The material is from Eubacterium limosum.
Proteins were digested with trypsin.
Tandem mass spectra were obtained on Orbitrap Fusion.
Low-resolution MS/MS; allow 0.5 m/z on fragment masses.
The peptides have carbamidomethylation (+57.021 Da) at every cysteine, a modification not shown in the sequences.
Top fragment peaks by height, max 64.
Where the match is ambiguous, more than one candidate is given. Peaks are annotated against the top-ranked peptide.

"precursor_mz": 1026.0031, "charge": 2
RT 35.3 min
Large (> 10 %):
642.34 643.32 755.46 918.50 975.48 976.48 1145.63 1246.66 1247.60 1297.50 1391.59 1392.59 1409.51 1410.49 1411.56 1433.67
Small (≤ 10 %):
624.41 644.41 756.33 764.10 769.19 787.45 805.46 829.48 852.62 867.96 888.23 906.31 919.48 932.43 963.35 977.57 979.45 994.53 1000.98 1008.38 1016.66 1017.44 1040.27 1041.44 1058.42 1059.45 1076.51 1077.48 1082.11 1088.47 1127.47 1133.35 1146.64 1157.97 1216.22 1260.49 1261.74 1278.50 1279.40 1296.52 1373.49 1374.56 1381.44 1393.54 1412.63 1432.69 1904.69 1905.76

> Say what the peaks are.
642.34 -> y6, 643.32 -> y6 iso1, 755.46 -> y7, 756.33 -> y7 iso1, 888.23 -> b8-H2O, 906.31 -> b8, 918.50 -> y8, 919.48 -> y8 iso1, 963.35 -> b9, 975.48 -> y9, 976.48 -> y9 iso1, 1058.42 -> b10-H2O, 1059.45 -> b10-H2O iso1, 1076.51 -> b10, 1077.48 -> b10 iso1, 1133.35 -> b11, 1145.63 -> y11, 1146.64 -> y11 iso1, 1246.66 -> y12, 1247.60 -> y12 iso1, 1278.50 -> b12-H2O, 1279.40 -> b12-H2O iso1, 1296.52 -> b12, 1391.59 -> b13-H2O, 1392.59 -> b13-H2O iso1, 1409.51 -> b13, 1410.49 -> b13 iso1, 1432.69 -> y13

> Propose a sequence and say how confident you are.
1. STEDGEWTGLGYIPGEIVK 0.99

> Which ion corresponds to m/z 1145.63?
m/z 1145.63 is identified as y11, representing the last 11 residues (GLGYIPGEIVK), charge 1+.